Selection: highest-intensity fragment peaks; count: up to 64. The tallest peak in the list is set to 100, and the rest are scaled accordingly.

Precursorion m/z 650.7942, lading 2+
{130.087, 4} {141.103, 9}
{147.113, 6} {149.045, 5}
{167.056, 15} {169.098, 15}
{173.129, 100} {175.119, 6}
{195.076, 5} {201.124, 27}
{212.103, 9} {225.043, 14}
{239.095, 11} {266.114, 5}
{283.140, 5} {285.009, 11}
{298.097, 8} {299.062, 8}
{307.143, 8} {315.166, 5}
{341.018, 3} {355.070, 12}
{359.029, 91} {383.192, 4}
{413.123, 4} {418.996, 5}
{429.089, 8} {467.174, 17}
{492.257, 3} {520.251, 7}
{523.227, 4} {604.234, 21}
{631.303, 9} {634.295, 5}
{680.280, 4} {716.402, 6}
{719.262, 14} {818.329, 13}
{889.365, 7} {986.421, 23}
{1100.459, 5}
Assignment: SINPAVDHC(cam)C(cam)K 99%
Chemical formula: C52H85N17O18S2
Calculated mass: 1299.5700 Da
Error: +3.0 ppm
Share of listed intensity explained: 58%
Cleavages seen: 9 of 10
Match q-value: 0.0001
Protein: Afamin (AFM, F7B3I5)
Residues: 490-500
Order taken from the database: S1-I2
Fragment matches: y1 = 147.113, y2 = 307.143, y3 = 467.174, y4 = 604.234, y5 = 719.262, y6 = 818.329, y7 = 889.365, y8 = 986.421, y9 = 1100.459, b2 = 201.124, b3 = 315.166, y1-NH3 = 130.087, a2 = 173.129, internal-PA-CO = 141.103, internal-PA = 169.098, internal-NP = 212.103, internal-NPA = 283.140, internal-HC(cam) = 298.097, internal-PAVD = 383.192, internal-DHC(cam) = 413.123, internal-PAVDH = 520.251, internal-PAVDHC(cam) = 680.280

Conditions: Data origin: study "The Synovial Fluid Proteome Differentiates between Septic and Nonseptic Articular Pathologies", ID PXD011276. Biological source: Equus caballus. Conditions of this sample: material: synovial fluid; health: healthy; collection: post mortem, abattoir; extract: ProteoMiner low-abundance protein enrichment, on-bead tryptic digest. For digestion, trypsin was used. The mass spectrometer used for acquisition was Q Exactive.